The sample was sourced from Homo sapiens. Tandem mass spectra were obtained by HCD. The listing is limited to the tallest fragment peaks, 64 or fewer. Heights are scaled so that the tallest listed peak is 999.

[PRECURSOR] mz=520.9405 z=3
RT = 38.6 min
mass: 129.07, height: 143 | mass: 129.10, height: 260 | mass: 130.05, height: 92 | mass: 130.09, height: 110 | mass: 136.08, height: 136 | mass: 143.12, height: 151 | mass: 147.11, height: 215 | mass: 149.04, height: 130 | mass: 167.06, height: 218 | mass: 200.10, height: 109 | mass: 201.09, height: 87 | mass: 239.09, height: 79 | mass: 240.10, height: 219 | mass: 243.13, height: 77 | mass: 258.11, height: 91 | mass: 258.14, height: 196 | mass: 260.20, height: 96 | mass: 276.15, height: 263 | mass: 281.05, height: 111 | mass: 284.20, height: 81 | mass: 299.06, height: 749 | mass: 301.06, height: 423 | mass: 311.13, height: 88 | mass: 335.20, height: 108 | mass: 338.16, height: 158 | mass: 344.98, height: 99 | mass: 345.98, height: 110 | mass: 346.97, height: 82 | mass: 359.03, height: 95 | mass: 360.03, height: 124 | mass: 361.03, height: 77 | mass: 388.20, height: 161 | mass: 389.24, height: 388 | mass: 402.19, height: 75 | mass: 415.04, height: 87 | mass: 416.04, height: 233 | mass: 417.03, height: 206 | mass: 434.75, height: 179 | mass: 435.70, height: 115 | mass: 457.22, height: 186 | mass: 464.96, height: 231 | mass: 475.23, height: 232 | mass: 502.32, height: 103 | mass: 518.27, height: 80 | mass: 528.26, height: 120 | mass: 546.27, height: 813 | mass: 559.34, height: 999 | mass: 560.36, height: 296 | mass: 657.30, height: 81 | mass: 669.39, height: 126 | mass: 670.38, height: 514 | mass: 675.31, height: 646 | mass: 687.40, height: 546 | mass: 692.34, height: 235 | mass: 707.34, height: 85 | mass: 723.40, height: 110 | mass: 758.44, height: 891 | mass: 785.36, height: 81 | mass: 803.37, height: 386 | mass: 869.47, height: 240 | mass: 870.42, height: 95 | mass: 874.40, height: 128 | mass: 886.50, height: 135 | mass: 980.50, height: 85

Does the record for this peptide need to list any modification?
No, there is none to report.

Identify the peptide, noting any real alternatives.
1. KAGMSAEQAQGLLEK (confidence 0.99)

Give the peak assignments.
int(AG): 129.07
y1-H2O: 129.10
y1-NH3: 130.09
y1: 147.11
int(QA): 200.10
int(AE): 201.09
int(EQ-H2O): 240.10
int(LE): 243.13
int(EQ): 258.11
y2-H2O: 258.14
y2: 276.15
int(GLL): 284.20
y6-H2O++: 335.20
b7++: 338.16
b4: 388.20
y3: 389.24
b8++: 402.19
y8-H2O++: 434.75
b5-H2O: 457.22
b5: 475.23
y4: 502.32
a6: 518.27
b6-H2O: 528.26
b6: 546.27
y5: 559.34
b7-H2O: 657.30
y6-H2O: 669.39
y6-NH3: 670.38
b7: 675.31
y6: 687.40
y7: 758.44
b8-H2O: 785.36
b8: 803.37
y8-NH3: 869.47
b9: 874.40
y8: 886.50

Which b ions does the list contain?
b4, b5, b6, b7, b8 and b9.

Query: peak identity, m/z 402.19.
m/z 402.19 corresponds to b8++, i.e. the first 8 residues (KAGMSAEQ), charge 2+.

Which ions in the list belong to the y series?
y1, y2, y3, y4, y5, y6, y7 and y8.

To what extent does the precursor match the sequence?
Calculated m/z 520.9399 implies an error of +1.2 ppm.